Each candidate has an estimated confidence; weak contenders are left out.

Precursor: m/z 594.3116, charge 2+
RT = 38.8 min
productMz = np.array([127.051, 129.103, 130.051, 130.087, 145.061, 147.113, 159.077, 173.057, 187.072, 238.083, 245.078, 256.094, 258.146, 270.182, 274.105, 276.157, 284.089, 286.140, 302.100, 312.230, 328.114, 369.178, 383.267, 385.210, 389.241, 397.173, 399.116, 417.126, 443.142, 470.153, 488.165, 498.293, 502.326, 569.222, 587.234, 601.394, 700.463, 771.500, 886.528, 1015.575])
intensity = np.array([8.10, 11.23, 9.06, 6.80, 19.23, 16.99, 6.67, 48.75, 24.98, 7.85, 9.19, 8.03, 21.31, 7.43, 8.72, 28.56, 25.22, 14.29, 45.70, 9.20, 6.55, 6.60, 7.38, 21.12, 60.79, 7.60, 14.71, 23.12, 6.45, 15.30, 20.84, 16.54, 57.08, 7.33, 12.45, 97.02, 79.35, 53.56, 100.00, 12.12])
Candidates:
1. DGEDAVVILEK (confidence 0.99)
Modified residues: none; Monoisotopic mass: 1186.6081 Da; Precursor error: +0.4 ppm; Share of listed intensity explained: 92%; Bond coverage: 9 of 10; From protein: m7GpppX diphosphatase (DCPS, Q96C86); Location: 76-86; Organism: Homo sapiens; Order not shown by the fragments: D1-G2
Fragment assignments: 147.11 -> y1, 276.16 -> y2, 389.24 -> y3, 502.33 -> y4, 601.39 -> y5, 700.46 -> y6, 771.50 -> y7, 886.53 -> y8, 1015.58 -> y9, 173.06 -> b2, 302.10 -> b3, 417.13 -> b4, 488.17 -> b5, 587.23 -> b6, 129.10 -> y1-H2O, 130.09 -> y1-NH3, 258.15 -> y2-H2O, 284.09 -> b3-H2O, 399.12 -> b4-H2O, 470.15 -> b5-H2O, 569.22 -> b6-H2O, 145.06 -> a2, 274.11 -> a3, 159.08 -> int GE-CO, 187.07 -> int GE, 245.08 -> int ED, 270.18 -> int AVV, 286.14 -> int DAV, 312.23 -> int VVI, 383.27 -> int AVVI, 385.21 -> int DAVV

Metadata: Sample organism: Homo sapiens. Dissociation method: HCD.